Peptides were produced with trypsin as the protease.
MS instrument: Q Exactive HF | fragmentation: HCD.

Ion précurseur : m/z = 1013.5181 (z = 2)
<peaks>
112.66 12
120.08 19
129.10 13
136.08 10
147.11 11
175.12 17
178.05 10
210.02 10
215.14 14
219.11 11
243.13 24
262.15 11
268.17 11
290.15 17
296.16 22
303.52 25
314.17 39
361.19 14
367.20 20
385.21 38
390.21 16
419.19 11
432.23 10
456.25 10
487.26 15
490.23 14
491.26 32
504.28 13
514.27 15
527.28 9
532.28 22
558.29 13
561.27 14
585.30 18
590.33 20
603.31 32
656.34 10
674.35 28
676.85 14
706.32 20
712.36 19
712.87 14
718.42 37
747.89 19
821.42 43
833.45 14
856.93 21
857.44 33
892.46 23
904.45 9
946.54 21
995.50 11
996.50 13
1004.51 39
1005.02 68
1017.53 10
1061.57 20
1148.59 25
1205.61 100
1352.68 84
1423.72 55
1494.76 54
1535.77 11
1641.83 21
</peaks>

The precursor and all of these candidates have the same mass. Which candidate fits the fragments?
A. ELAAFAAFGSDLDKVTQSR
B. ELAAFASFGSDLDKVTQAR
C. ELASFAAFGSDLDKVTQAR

It's A: ELAAFAAFGSDLDKVTQSR.

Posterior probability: 0.99
Explained peaks:
1205.61: y11
1352.68: y12
1005.02: p-NH3(2+)
1423.72: y13
1494.76: y14
821.42: b8
314.17: b3
1004.51: p-H2O(2+)
385.21: b4
718.42: y6
857.44: y16(2+) M+1
491.26: y4
603.31: b6
674.35: b7
1148.59: y10
243.13: b2
892.46: y17(2+)
296.16: b3-H2O
532.28: b5
1641.83: y15
946.54: y8
856.93: y16(2+)
1061.57: y9
590.33: y5
367.20: b4-H2O
120.08: F immonium
747.89: y14(2+)
712.36: y13(2+)
585.30: b6-H2O
290.15: int(AAF)
175.12: y1
390.21: y3
514.27: b5-H2O
833.45: y7
215.14: a2
676.85: y12(2+)
361.19: int(AAFA)
504.28: a5
219.11: int(AF)
1535.77: b15
262.15: y2
656.34: b7-H2O